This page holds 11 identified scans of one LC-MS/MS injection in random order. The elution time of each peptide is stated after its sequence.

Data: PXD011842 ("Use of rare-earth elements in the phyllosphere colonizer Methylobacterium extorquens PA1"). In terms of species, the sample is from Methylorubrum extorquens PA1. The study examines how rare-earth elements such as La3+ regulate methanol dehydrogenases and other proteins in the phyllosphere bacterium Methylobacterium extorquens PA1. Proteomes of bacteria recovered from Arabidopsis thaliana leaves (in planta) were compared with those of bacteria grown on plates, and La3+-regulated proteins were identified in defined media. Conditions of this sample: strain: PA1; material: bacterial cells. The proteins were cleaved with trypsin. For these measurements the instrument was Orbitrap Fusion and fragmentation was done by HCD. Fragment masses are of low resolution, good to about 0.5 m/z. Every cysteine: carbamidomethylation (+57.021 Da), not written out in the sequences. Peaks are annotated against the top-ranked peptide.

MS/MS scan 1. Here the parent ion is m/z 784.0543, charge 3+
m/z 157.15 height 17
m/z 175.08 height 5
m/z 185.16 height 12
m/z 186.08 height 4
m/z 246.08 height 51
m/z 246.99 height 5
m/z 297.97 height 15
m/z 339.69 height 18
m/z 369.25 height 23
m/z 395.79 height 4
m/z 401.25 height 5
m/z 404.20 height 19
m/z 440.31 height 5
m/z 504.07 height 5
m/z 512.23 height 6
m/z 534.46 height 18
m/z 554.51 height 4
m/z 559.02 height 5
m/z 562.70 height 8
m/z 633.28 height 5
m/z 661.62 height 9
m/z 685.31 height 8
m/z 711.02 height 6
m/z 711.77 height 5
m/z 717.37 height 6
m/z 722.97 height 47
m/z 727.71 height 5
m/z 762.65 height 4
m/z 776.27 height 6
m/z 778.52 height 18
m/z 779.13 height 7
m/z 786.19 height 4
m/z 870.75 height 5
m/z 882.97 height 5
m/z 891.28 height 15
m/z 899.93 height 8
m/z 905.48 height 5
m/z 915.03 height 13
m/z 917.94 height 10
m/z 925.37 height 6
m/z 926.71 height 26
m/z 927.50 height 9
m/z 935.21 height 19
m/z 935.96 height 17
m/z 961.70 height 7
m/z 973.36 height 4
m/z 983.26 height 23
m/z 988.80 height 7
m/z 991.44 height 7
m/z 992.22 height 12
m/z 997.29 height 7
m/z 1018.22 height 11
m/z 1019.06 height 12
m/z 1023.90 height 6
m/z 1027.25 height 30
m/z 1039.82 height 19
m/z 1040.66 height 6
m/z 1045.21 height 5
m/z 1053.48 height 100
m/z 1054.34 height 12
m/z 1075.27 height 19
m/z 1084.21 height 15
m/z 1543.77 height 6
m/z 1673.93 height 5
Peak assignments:
175.08  y1 +R
246.08  y2 +A
339.69  y5^2 +RFE
404.20  y6^2 +E
534.46  y8^2 +ME
935.21  y15^2
991.44  y16^2 +I
661.62  y16^3
1027.25  y17^2 +A
685.31  y17^3
722.97  y18^3 +L
185.16  b2 +AL
297.97  b3 +L
369.25  b4 +A
1543.77  b14
915.03  b16^2 +ER
988.80  b17^2 +F
1053.48  b18^2 +E
504.07  y4-18
633.28  b12-18^2
157.15  a2 or y1-18
1018.22  y17-18^2 or y17-17^2
Putative peptide: ALLAIANDESREMEERFEAR
Assignment confidence: confident, 99%
RT (min): 66.6

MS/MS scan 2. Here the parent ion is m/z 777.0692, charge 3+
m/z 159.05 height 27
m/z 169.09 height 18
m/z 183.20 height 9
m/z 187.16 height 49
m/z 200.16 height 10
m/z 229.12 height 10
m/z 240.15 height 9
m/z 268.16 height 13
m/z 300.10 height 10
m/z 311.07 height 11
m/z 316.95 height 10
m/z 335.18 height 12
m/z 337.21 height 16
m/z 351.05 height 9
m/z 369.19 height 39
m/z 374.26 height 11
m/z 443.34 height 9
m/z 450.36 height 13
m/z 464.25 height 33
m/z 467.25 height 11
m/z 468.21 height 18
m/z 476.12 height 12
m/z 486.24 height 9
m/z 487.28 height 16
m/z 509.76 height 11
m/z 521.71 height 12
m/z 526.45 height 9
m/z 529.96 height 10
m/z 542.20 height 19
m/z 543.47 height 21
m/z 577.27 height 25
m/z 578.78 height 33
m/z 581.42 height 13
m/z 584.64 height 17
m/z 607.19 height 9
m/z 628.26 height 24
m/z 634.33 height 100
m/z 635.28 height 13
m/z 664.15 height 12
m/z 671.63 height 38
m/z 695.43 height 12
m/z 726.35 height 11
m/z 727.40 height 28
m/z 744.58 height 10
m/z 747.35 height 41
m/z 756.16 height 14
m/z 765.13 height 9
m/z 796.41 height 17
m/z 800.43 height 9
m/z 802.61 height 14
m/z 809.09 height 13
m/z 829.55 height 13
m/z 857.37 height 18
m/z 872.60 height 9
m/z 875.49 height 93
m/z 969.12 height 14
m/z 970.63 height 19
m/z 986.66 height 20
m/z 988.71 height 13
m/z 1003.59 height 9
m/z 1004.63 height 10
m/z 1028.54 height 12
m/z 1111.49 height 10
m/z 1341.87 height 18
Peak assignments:
335.18  y2 +CR
464.25  y3 +E
577.27  y4 +I
634.33  y5 +G
747.35  y6 +L
374.26  y6^2
1003.59  y9 +QGA
1341.87  y13
671.63  y13^2
187.16  b2 +SV
300.10  b3 +L
486.24  b5 +SV
578.78  b11^2
664.15  b13^2 +VA
800.43  y7-18
169.09  b2-18
369.19  b4-18
726.35  b7-18
970.63  b9-18
875.49  y8 or b8
635.28  y5 M+1
Putative peptide: SVLSVEEMLPAVAQGALGIECR
Assignment confidence: confident, 99%
RT (min): 105.2

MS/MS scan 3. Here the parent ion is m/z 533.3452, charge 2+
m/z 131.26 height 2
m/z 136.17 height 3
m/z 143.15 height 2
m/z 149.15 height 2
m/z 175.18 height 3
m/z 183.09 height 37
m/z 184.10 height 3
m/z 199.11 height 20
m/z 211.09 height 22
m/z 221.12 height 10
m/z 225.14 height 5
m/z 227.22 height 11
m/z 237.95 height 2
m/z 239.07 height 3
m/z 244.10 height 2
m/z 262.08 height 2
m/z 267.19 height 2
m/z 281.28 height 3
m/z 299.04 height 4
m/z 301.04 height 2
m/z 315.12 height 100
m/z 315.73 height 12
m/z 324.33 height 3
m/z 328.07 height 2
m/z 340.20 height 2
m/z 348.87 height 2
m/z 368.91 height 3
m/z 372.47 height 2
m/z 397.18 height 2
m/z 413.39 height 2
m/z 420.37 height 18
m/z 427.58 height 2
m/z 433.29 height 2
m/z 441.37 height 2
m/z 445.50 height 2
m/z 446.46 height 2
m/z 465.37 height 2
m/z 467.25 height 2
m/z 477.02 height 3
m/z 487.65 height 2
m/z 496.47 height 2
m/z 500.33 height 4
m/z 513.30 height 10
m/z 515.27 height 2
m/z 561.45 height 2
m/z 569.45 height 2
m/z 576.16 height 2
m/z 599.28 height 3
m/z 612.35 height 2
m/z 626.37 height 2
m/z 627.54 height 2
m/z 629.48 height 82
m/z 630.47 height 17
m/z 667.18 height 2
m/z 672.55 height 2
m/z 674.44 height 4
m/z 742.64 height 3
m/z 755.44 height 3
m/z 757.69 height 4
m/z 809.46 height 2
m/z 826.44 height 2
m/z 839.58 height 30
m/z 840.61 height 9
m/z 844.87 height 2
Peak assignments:
175.18  y1 +R
629.48  y5
315.12  y5^2
742.64  y6 +L
839.58  y7 +P
477.02  y8^2 +L
227.22  b2 +LL
324.33  b3 +P
612.35  y5-17
199.11  a2
420.37  y7^2 or b4-17
630.47  y5 M+1
840.61  y7 M+1
Putative peptide: LLPLPPFLR
Assignment confidence: confident, 98%
RT (min): 90.5

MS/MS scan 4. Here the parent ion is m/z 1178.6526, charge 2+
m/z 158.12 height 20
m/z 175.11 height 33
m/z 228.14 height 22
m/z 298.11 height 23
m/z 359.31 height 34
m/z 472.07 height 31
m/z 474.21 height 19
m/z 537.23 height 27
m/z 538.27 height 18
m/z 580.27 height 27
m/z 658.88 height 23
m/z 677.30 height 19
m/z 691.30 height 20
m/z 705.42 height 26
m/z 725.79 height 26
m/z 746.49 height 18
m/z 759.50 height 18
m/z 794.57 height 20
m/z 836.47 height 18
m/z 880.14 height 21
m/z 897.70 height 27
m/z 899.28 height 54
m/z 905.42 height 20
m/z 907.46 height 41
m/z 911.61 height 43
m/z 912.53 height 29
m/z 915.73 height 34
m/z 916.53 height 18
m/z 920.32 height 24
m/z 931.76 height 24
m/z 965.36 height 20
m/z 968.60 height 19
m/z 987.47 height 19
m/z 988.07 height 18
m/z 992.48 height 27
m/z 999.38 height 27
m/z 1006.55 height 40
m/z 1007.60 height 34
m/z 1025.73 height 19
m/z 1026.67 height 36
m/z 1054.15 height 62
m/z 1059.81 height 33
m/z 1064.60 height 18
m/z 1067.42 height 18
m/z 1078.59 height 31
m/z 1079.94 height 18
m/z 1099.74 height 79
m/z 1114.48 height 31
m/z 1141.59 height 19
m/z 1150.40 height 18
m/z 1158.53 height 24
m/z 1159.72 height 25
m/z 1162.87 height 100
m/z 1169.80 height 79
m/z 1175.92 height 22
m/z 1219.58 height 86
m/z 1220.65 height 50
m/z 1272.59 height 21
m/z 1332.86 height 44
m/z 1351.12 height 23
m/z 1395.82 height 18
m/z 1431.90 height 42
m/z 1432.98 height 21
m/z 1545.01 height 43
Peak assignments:
175.11  y1 +R
359.31  y3 +AL
911.61  y9
1025.73  y10 +N
1162.87  y11 +H
1219.58  y12 +G
1332.86  y13 +I
1431.90  y14 +V
1545.01  y15 +L
880.14  y17^2 +TL
915.73  y18^2 +A
1099.74  y22^2
158.12  y1-17
580.27  b7-18
794.57  b9-18
907.46  b10-18
1006.55  b11-18
228.14  a3
897.70  a10
1169.80  parent-18^2
912.53  y9 M+1
1220.65  y12 M+1
1432.98  y14 M+1
Putative peptide: SAPAEAATLLVIGHNPGLGDLALR
Assignment confidence: confident, 99%
RT (min): 86.3

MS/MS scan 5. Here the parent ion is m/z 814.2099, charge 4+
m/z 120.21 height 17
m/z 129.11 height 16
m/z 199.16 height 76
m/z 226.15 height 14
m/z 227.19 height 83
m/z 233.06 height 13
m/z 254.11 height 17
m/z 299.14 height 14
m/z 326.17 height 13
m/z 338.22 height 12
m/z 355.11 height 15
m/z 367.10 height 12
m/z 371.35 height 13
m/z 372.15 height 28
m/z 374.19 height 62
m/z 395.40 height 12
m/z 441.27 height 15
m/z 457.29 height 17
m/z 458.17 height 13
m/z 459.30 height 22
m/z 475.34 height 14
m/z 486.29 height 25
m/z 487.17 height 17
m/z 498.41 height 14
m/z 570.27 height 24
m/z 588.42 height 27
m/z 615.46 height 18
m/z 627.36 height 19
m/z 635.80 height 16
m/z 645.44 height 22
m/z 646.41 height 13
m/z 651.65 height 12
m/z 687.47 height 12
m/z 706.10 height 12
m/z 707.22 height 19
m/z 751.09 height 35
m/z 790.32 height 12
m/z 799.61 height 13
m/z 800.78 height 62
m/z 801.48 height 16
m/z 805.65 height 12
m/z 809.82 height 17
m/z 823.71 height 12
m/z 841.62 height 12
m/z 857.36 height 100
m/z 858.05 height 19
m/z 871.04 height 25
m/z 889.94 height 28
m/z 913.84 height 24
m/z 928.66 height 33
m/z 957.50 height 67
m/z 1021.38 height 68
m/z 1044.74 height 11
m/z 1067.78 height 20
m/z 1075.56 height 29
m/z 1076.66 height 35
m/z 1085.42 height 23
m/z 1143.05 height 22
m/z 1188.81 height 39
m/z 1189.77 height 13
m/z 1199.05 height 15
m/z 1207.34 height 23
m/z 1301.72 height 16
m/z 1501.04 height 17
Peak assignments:
372.15  y3 +PKK
486.29  y4 +N
615.46  y5 +E
928.66  y8 +LEA
1075.56  y9 +F
1188.81  y10 +L
1301.72  y11 +L
751.09  y13^2 +AQ
800.78  y14^2 +V
857.36  y15^2 +I
913.84  y16^2 +L
957.50  y17^2 +S
1021.38  y19^2 +GA
1143.05  y21^2 +DQ
1207.34  y22^2 +E
227.19  b2 +II
374.19  b3 +F
588.42  b5 +LT
645.44  b6 +G
841.62  b8 +PV
129.11  y1-18
570.27  b5-18
627.36  b6-18
199.16  a2
459.30  a4
809.82  parent-18^4
120.21  immonium F
1189.77  y10 M+1
Putative peptide: IIFLTGPVEDQGASLIVAQLLFLEAENPKK
Assignment confidence: confident, 99%
RT (min): 108.5

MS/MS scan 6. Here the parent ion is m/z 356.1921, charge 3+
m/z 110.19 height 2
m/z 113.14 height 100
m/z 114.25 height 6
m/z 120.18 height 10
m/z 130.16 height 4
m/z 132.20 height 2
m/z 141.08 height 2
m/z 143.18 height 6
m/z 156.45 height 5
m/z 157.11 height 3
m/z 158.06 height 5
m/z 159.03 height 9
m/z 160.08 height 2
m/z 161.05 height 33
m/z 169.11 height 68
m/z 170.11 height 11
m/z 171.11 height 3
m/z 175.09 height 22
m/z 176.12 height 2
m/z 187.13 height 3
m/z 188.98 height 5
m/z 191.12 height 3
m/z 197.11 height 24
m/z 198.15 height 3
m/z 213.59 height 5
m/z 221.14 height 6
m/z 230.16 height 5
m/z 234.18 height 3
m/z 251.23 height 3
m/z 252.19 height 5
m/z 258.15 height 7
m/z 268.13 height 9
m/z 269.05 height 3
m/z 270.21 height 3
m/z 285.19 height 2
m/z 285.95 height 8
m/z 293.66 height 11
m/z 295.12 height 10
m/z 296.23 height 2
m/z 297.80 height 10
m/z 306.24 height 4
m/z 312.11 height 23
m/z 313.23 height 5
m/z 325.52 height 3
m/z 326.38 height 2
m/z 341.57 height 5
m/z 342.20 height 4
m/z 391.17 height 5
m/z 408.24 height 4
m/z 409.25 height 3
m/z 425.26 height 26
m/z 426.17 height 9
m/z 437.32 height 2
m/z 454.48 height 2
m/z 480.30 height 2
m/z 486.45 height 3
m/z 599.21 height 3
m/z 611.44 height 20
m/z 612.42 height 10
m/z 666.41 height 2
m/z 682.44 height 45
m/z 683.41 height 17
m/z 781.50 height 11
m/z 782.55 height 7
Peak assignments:
175.09  y1 +R
312.11  y2 +H
425.26  y3 +L
611.44  y4 +W
306.24  y4^2
682.44  y5 +A
781.50  y6 +V
293.66  y7^3 +P
188.98  b2 +GM
285.95  b3 +P
295.12  y2-17
268.13  b3-18
161.05  a2
258.15  a3
110.19  immonium H
159.03  immonium W
426.17  y3 M+1
612.42  y4 M+1
683.41  y5 M+1
782.55  y6 M+1
Putative peptide: GMPVAWLHR
Assignment confidence: confident, 99%
RT (min): 47.2

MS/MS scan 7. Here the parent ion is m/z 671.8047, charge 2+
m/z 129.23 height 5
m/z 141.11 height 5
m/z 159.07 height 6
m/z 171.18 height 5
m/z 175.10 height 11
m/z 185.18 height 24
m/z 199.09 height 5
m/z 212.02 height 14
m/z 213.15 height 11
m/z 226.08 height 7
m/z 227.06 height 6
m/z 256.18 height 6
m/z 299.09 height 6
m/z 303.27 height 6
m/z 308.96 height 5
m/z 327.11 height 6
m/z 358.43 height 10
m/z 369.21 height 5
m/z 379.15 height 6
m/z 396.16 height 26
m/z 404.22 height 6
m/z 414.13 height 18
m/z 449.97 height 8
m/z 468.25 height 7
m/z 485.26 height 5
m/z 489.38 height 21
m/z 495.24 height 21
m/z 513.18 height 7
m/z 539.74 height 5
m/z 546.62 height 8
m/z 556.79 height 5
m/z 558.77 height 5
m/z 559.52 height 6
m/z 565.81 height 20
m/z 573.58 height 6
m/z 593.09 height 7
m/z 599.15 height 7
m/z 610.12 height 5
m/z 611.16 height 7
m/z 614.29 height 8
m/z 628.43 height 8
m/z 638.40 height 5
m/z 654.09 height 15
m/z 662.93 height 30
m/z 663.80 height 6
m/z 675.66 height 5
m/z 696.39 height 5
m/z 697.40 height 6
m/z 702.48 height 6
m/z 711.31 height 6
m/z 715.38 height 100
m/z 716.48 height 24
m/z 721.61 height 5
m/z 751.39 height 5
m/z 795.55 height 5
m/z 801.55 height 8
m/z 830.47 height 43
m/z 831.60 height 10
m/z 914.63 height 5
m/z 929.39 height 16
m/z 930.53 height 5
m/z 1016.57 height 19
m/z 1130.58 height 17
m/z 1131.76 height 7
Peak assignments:
175.10  y1 +R
303.27  y2 +Q
489.38  y3 +W
715.38  y5 +PE
358.43  y5^2
830.47  y6 +D
929.39  y7 +V
1016.57  y8 +S
1130.58  y9 +N
565.81  y9^2
327.11  b3 +DPN
414.13  b4 +S
513.18  b5 +V
628.43  b6 +D
396.16  b4-18
495.24  b5-18
611.16  b6-17
185.18  a2
299.09  a3
485.26  a5
662.93  parent-18^2
159.07  immonium W
716.48  y5 M+1
831.60  y6 M+1
930.53  y7 M+1
1131.76  y9 M+1
Putative peptide: DPNSVDPEWQR
Assignment confidence: confident, 99%
RT (min): 43.2

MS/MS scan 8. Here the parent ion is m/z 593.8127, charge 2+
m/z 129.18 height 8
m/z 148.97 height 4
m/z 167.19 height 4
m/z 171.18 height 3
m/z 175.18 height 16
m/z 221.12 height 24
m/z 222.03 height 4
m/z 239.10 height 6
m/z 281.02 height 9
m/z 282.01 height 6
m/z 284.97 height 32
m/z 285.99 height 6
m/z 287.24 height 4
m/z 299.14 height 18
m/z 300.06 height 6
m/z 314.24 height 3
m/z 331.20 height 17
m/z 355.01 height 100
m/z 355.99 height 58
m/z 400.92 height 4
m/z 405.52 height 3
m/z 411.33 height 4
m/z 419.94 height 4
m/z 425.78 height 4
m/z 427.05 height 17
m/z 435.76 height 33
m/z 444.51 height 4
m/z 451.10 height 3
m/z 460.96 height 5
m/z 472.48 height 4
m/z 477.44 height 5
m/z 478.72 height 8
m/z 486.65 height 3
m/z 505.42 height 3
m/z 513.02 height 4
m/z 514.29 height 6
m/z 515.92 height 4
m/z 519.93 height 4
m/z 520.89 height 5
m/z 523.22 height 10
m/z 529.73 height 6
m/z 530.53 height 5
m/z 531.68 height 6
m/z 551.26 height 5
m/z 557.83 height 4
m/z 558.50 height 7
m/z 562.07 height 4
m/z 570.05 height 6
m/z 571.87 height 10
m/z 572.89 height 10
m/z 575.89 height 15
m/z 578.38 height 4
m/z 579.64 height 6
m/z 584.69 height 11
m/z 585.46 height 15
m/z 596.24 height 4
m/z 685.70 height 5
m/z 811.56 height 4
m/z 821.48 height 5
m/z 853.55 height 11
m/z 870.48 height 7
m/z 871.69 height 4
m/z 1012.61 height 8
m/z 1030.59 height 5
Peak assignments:
175.18  y1 +R
331.20  y2 +R
870.48  y7
435.76  y7^2
129.18  b2 +AG
1012.61  b10
314.24  y2-17
853.55  y7-17
427.05  y7-18^2
299.14  b4-18
596.24  b7-18
584.69  parent-18^2
Putative peptide: AGSTPAELERR
Assignment confidence: confident, 99%
RT (min): 15.0

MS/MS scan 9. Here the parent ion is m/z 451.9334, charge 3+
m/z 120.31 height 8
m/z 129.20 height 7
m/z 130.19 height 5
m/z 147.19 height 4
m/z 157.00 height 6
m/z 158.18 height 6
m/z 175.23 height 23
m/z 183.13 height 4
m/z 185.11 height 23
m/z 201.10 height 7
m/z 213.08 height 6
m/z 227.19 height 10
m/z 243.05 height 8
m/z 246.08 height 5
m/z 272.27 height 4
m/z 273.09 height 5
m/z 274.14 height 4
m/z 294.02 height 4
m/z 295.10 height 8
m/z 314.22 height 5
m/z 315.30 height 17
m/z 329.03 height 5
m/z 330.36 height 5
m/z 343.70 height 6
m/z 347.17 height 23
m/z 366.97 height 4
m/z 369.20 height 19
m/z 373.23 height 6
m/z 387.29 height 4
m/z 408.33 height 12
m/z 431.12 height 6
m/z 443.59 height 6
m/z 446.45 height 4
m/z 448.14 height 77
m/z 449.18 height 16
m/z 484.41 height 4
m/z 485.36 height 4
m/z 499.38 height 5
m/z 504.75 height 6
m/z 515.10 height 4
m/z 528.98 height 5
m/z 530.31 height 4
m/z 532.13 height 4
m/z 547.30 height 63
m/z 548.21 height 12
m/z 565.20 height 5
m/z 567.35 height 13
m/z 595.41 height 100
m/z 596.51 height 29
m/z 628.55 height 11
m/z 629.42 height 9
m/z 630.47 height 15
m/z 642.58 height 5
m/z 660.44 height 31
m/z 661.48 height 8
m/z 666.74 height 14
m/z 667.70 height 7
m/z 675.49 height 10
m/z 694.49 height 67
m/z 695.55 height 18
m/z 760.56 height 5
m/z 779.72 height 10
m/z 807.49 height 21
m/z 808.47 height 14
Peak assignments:
175.23  y1 +R
347.17  y3 +GD
448.14  y4 +T
547.30  y5 +V
660.44  y6 +L
369.20  b3 +RLV
185.11  b3^2
595.41  b5 +PE
694.49  b6 +V
807.49  b7 +L
530.31  y5-17
129.20  a1
567.35  a5
449.18  y4 M+1
548.21  y5 M+1
596.51  b5 M+1
661.48  y6 M+1
695.55  b6 M+1
Putative peptide: RLVPEVLVTGDR
Assignment confidence: confident, 99%
RT (min): 49.8

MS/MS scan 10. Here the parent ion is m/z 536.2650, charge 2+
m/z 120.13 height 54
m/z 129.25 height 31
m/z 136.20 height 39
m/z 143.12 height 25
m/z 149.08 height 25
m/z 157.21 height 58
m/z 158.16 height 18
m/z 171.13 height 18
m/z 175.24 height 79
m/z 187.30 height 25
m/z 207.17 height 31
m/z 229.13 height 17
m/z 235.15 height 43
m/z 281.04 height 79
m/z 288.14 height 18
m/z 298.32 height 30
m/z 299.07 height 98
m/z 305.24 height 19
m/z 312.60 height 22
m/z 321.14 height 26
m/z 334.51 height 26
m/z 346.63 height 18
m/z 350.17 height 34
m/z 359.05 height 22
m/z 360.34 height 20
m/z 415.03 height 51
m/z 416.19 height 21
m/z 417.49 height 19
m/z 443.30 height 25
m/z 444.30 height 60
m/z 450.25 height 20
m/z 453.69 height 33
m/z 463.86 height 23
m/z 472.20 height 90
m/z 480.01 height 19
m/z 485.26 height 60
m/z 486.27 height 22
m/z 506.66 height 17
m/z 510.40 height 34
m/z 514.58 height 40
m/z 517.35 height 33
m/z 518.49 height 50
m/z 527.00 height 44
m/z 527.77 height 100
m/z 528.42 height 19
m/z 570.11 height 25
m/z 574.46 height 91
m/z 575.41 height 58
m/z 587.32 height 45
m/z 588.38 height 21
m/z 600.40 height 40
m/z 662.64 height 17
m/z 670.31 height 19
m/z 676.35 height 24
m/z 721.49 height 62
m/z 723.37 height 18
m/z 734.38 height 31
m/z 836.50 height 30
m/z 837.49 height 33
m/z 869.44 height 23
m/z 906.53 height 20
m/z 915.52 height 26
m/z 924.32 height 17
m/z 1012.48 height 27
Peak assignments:
175.24  y1 +R
485.26  y3 +FY
600.40  y4 +D
415.03  y6^2 +LD
915.52  y7 +S
472.20  b4
587.32  b5 +D
734.38  b6 +F
157.21  y1-18
321.14  y2-17
129.25  a1
527.00  parent-18^2
120.13  immonium F
136.20  immonium Y
486.27  y3 M+1
588.38  b5 M+1
Putative peptide: RSLDDFYR
Assignment confidence: confident, 99%
RT (min): 36.5

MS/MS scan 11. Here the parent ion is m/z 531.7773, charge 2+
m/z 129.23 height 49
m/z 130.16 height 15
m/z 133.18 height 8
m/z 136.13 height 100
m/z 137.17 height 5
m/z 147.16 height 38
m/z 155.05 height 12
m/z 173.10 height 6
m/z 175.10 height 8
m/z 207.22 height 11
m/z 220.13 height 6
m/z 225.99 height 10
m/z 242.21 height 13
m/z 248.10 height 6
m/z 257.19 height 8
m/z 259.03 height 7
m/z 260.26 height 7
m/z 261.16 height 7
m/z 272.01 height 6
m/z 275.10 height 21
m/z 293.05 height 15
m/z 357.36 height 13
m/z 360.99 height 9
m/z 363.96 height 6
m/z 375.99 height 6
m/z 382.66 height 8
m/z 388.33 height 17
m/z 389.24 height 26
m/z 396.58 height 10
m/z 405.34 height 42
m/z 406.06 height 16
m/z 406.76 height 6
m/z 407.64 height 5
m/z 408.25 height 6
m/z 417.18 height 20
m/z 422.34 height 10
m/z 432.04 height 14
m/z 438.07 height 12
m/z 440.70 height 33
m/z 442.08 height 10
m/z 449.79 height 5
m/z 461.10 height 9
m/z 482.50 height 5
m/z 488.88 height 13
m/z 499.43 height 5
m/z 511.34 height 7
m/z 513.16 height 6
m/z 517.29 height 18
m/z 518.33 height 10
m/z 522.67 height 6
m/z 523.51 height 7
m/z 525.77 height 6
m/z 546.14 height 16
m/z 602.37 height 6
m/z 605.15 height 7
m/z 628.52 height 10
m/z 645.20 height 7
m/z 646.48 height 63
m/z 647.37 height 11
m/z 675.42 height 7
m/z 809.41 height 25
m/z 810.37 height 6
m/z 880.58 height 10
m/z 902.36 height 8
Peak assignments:
147.16  y1 +K
275.10  y2 +K
388.33  y3 +L
517.29  y4 +E
646.48  y5 +E
809.41  y6 +Y
405.34  y6^2
880.58  y7 +A
440.70  y7^2
417.18  b4
546.14  b5 +E
675.42  b6 +E
129.23  y1-18
257.19  y2-18
499.43  y4-18
155.05  a2
225.99  a3
136.13  immonium Y
647.37  y5 M+1
810.37  y6 M+1
Putative peptide: (-17.03)-QAAYEELKK
Assignment confidence: confident, 99%
RT (min): 32.8